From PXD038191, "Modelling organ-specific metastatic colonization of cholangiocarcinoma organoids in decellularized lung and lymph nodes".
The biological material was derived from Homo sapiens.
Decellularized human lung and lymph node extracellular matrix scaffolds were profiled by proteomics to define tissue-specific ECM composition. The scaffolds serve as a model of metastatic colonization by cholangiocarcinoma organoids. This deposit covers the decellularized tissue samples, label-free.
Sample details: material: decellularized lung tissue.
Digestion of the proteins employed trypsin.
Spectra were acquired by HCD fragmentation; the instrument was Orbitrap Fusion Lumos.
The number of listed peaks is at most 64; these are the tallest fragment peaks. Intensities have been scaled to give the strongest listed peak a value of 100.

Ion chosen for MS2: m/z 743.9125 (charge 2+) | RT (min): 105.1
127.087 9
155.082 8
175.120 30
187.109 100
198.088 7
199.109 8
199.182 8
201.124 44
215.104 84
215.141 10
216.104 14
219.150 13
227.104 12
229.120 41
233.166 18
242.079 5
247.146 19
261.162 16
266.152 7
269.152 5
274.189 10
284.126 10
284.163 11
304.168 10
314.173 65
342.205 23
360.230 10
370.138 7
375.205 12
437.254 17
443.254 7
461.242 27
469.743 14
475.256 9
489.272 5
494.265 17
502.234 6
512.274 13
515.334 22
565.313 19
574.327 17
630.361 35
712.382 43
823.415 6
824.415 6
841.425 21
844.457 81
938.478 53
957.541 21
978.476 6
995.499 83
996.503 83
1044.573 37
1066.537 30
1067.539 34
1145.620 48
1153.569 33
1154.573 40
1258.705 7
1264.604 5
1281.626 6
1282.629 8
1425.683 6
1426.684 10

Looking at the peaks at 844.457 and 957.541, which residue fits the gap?
Gap: 113.084 | Match: leucine or isoleucine (L/I) | Residue mass: 113.084

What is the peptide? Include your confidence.
1. DIITSIVN[+0.9840]DLNIR: 98%

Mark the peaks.
y1 175.120, a2 201.124, b2 229.120, b3 342.205, b4 443.254, b5-H2O 512.274, y4 515.334, y5 630.361, y7 844.457, y8 957.541, y9 1044.573, y10 1145.620, y11 1258.705

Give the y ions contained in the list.
y1, y4, y5, y7, y8, y9, y10 and y11.

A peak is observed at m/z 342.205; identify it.
The ion at m/z 342.205 is b3, corresponding to the first 3 residues (DII), charge 1+.

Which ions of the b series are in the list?
b2, b3 and b4.